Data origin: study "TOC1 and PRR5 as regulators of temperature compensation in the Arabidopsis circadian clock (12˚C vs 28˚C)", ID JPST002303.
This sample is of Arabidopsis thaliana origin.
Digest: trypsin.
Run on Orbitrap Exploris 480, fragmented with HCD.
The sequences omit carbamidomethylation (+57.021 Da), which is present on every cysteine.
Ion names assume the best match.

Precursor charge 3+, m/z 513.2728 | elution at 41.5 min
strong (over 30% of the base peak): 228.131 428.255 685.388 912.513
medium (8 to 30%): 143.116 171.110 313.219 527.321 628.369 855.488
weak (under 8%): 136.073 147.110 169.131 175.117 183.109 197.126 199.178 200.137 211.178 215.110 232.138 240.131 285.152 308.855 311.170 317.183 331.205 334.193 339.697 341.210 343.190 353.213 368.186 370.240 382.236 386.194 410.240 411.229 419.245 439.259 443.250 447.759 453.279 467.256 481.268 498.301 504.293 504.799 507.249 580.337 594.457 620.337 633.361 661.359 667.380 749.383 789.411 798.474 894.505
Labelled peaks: Y immonium 136.073, y1+ 175.117, y2-NH3+ 215.110, y2+ 232.138, y3+ 331.205, y4-NH3+ 411.229, y4+ 428.255, y5+ 527.321, y11++ 667.380
Hits:
1. M(ox)GLKCKNYVPVGR (prob. 90%)
Mods: oxidation on M1; Chemical formula: C66H112N20O18S2; Calculated mass: 1536.7905 Da; Error: +3.9 ppm; Backbone bonds with an ion: 6 of 12; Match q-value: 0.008; Precursor neutral mass: 1536.797 Da; Stretches of unproven order: M1-G2, L3-Y8
Apparently also in the isolation window: LLRDYQELM(ox)NVK [z=3] - y1+ 147.110, b4+ 498.301, y5+ 620.337, b5+ 661.359, y6+ 749.383, b6+ 789.411